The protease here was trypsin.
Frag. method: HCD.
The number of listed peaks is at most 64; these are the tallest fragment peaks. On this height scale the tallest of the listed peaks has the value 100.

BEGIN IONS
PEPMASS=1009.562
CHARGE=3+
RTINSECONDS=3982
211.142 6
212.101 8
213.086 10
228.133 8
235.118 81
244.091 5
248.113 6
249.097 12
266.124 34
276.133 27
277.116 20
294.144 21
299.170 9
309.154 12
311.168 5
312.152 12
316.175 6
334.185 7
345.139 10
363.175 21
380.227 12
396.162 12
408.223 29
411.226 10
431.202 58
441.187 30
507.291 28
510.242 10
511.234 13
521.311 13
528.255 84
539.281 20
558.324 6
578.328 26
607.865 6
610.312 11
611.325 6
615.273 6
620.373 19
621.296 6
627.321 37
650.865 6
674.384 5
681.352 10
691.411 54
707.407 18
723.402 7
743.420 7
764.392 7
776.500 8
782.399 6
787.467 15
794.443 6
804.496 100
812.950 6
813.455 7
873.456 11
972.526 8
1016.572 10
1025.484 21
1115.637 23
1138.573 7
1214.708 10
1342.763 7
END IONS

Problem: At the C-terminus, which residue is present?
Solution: Phenylalanine (F).

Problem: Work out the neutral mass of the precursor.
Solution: Neutral mass: 3025.664 Da; formula: (m/z − 1.00728) × 3.

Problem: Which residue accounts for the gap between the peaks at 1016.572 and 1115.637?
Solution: The gap amounts to 99.065; the matching residue is valine (V) at residue mass 99.068.

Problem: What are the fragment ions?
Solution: 211.142: b2, 212.101: int(PN), 213.086: int(PD), 228.133: int(VQ), 235.118: int(PH), 244.091: int(GAD), 266.124: int(HQ), 276.133: y2-H2O, 277.116: y2-NH3, 294.144: y2, 299.170: int(VQA), 309.154: int(PPN), 311.168: int(PNV), 312.152: int(PDV), 334.185: int(VPH), 345.139: int(TGAD), 363.175: int(PHQ), 408.223: int(PPNV), 431.202: y3, 507.291: int(PPNVV), 510.242: y4-H2O, 511.234: y4-NH3, 521.311: b5, 528.255: y4, 539.281: int(PDVVQ), 578.328: int(PPNVVA), 610.312: int(PDVVQA), 620.373: b6, 627.321: y5, 674.384: b7-NH3, 691.411: b7, 776.500: a8, 787.467: b8-NH3, 804.496: b8, 873.456: y7, 972.526: y8, 1016.572: b10, 1115.637: b11, 1214.708: b12, 1342.763: b13

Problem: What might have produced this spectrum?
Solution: {"LPPNVVAIPDVVQAATGADILVFVVPHQF": "secure"}

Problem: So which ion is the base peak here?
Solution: The m/z 804.496 peak is b8, meaning the first 8 residues (LPPNVVAI), charge 1+.